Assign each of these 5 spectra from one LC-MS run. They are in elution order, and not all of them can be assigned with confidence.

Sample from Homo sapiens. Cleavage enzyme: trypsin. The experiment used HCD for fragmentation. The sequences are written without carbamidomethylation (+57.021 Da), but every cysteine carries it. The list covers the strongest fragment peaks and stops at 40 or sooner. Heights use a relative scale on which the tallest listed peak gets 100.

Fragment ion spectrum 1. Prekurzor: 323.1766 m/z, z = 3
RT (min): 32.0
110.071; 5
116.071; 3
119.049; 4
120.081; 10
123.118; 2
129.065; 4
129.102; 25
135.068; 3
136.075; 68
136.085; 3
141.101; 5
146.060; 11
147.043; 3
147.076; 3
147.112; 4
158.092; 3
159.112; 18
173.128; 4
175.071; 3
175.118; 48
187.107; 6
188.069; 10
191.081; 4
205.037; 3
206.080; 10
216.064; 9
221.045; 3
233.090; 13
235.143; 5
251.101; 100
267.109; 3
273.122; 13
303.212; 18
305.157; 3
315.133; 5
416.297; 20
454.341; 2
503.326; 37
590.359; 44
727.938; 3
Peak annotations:
175.118 → y(1)+
303.212 → y(2)+
416.297 → y(3)+
503.326 → y(4)+
590.359 → y(5)+
158.092 → y(1)-NH3+
251.101 → a(2)+
147.076 → SS-CO internal
159.112 → VS-CO internal
175.071 → SS internal
187.107 → VS internal
136.075 → Y immonium
Hits: {"N[Deamidated]YVSSLKR": 0.99}
Modifications: deamidation on N1
Formula: C42H70N12O14
Explained intensity: 68%
From protein: Chondroitin sulfate N-acetylgalactosaminyltransferase 1 (CSGALNACT1, Q8TDX6)
Location: 70-77
Residues whose order the peaks leave open: N1-V3

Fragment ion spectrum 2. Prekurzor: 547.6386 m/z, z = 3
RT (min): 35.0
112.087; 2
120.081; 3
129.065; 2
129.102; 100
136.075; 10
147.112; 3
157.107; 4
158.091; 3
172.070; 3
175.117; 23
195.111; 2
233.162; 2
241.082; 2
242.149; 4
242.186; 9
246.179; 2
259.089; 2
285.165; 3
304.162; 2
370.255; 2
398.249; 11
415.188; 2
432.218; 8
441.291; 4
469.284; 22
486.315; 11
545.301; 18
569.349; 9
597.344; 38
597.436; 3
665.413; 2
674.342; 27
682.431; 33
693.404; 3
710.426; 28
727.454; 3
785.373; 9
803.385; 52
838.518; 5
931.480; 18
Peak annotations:
175.117 → y(1)+
304.162 → y(2)+
432.218 → y(3)+
545.301 → y(4)+
674.342 → y(5)+
803.385 → y(6)+
931.480 → y(7)+
285.165 → b(2)+
398.249 → b(3)+
469.284 → b(4)+
597.344 → b(5)+
710.426 → b(6)+
838.518 → b(7)+
157.107 → y(1)-H2O+
158.091 → y(1)-NH3+
415.188 → y(3)-NH3+
785.373 → y(6)-H2O+
693.404 → b(6)-NH3+
370.255 → a(3)+
441.291 → a(4)+
569.349 → a(5)+
682.431 → a(6)+
241.082 → EE-H2O internal
242.149 → QI internal
242.186 → LK internal
259.089 → EE internal
112.087 → R-NH3 immonium
Hits: {"RQIAQLKEELQER": 0.99}
Modifications: none
Formula: C69H121N23O23
Explained intensity: 70%
From protein: Chondroitin sulfate N-acetylgalactosaminyltransferase 1 (CSGALNACT1, Q8TDX6)
Location: 77-89
Residues whose order the peaks leave open: R1-Q2

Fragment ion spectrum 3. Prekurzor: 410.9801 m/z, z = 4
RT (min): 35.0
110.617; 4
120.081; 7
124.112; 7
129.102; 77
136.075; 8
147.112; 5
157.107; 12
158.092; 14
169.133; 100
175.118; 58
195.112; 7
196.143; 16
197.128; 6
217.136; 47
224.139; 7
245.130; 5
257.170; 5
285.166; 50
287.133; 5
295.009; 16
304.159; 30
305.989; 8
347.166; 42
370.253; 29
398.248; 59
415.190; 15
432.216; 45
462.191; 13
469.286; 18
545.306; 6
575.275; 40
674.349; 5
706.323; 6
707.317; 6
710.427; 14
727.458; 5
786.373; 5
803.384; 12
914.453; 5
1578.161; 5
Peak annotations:
175.118 → y(1)+
304.159 → y(2)+
432.216 → y(3)+
545.306 → y(4)+
674.349 → y(5)+
803.384 → y(6)+
285.166 → b(2)+
398.248 → b(3)+
469.286 → b(4)+
710.427 → b(6)+
157.107 → y(1)-H2O+
158.092 → y(1)-NH3+
287.133 → y(2)-NH3+
415.190 → y(3)-NH3+
914.453 → y(7)-NH3+
257.170 → a(2)+
370.253 → a(3)+
Hits: {"RQIAQLKEELQER": 0.99}
Modifications: none
Formula: C69H121N23O23
Explained intensity: 46%
From protein: Chondroitin sulfate N-acetylgalactosaminyltransferase 1 (CSGALNACT1, Q8TDX6)
Location: 77-89
Residues whose order the peaks leave open: R1-Q2, Q5-L6

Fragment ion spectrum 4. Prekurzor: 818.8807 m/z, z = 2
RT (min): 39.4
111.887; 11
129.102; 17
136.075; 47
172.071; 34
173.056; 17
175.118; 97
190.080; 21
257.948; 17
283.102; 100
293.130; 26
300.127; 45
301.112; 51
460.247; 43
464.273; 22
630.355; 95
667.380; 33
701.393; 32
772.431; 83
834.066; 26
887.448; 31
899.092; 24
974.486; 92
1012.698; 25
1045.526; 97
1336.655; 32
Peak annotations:
175.118 → y(1)+
460.247 → y(4)+
630.355 → y(6)+
701.393 → y(7)+
772.431 → y(8)+
887.448 → y(9)+
974.486 → y(10)+
1045.526 → y(11)+
1336.655 → y(13)+
173.056 → b(2)+
301.112 → b(3)+
283.102 → b(3)-H2O+
136.075 → Y immonium
Hits: {"N[Deamidated]GQYQASDAAGLGLDR": 0.80, "NGQ[Deamidated]YQASDAAGLGLDR": 0.10, "NGQYQASDAAGLGLDR isolated at M+1": 0.05}
From protein: Chondroitin sulfate N-acetylgalactosaminyltransferase 1 (CSGALNACT1, Q8TDX6)
Location: 95-110

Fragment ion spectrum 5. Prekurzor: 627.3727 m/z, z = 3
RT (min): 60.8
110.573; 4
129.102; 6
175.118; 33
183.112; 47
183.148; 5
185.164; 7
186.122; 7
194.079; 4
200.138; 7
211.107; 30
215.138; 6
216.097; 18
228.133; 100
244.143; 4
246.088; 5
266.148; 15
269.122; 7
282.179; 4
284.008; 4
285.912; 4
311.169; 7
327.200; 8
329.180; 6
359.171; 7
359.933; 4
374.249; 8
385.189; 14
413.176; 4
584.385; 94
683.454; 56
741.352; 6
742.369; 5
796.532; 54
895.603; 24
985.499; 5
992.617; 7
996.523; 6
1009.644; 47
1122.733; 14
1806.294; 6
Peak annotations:
175.118 → y(1)+
374.249 → y(3)+
584.385 → y(5)+
683.454 → y(6)+
796.532 → y(7)+
895.603 → y(8)+
1009.644 → y(9)+
1122.733 → y(10)+
228.133 → b(2)+
359.171 → b(3)+
985.499 → b(9)+
992.617 → y(9)-NH3+
211.107 → b(2)-NH3+
413.176 → b(4)-NH3+
741.352 → b(7)-NH3+
200.138 → a(2)+
215.138 → TL internal
216.097 → NT internal
246.088 → NM internal
282.179 → PLA internal
311.169 → NTL-H2O internal
327.200 → INV internal
329.180 → NTL internal
Hits: {"LNMANTLINVIVPLAKR": 0.99}
Modifications: none
Formula: C84H150N24O22S
Explained intensity: 79%
From protein: Chondroitin sulfate N-acetylgalactosaminyltransferase 1 (CSGALNACT1, Q8TDX6)
Location: 256-272
Residues whose order the peaks leave open: L1-N2, A4-L7, P13-L14, A15-K16